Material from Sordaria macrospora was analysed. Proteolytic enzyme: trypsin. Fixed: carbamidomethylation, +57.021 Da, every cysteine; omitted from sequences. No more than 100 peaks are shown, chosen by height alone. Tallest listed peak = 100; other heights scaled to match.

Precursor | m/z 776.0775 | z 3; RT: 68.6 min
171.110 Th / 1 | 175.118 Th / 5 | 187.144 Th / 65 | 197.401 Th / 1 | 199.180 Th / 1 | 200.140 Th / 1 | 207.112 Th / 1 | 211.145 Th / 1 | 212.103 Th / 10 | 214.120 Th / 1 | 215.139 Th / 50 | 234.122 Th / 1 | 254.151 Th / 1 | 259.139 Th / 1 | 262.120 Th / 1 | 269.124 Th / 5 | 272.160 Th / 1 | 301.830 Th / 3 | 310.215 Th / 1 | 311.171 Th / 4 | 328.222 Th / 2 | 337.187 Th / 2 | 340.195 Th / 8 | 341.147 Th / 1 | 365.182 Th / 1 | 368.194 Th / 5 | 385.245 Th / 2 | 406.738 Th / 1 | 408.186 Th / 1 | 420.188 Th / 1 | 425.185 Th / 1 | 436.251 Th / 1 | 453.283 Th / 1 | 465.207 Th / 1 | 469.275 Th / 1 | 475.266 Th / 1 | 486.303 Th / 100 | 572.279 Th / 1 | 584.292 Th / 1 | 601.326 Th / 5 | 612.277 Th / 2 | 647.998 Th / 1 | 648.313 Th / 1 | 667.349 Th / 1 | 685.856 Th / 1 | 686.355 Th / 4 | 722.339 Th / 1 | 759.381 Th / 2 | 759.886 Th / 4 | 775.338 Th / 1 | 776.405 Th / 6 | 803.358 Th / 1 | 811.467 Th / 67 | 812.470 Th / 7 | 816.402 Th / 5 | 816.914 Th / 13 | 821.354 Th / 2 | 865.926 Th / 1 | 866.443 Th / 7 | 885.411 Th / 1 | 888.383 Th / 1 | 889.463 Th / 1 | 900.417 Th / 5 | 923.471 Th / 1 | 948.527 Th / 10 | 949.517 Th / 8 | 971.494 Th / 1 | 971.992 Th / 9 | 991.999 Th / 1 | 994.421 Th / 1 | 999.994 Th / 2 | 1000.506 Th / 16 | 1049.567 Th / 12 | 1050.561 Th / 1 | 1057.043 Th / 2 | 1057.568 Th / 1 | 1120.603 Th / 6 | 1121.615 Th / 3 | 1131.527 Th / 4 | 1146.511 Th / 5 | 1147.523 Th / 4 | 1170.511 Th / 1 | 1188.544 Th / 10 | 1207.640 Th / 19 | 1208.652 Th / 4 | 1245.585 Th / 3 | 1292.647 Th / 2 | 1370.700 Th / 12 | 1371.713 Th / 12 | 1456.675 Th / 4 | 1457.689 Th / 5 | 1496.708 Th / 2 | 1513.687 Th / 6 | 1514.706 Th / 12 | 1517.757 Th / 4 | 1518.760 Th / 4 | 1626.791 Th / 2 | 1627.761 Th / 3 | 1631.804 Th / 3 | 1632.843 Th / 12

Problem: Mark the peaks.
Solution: 175.118 y_1, 486.303 y_4, 601.326 y_5, 811.467 y_7, 948.527 y_8, 1049.567 y_9, 1120.603 y_10, 1207.640 y_11, 1370.700 y_12, 685.856 y_12++, 1517.757 y_13, 759.381 y_13++, 1631.804 y_14, 816.402 y_14++, 971.494 y_17++, 999.994 y_18++, 215.139 b_2, 328.222 b_3, 385.245 b_4, 259.139 y_2-NH3, 469.275 y_4-NH3, 584.292 y_5-NH3, 310.215 b_3-H2O, 187.144 a_2, 171.110 int(IG), 211.145 int(PI), 212.103 int(PN), 214.120 int(NV), 234.122 int(NF-CO), 262.120 int(NF), 269.124 int(GPN), 311.171 int(PNV), 368.194 int(GPNV), 572.279 int(PNVNF), 812.470 y_7 isotope, 1050.561 y_9 isotope, 1121.615 y_10 isotope, 1208.652 y_11 isotope, 1371.713 y_12 isotope, 1518.760 y_13 isotope

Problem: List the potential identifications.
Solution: TLIGPNVNFYSATHPIDPITR (99%)

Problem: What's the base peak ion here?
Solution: m/z 486.303 is labelled y_4, which refers to the last 4 residues (PITR), charge 1+.

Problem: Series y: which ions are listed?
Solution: y1, y4, y5, y7, y8, y9, y10, y11, y12, y13, y14, y17 and y18.

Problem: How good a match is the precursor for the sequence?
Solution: The calculated m/z equals 776.0779; accordingly, the error equals -0.5 ppm.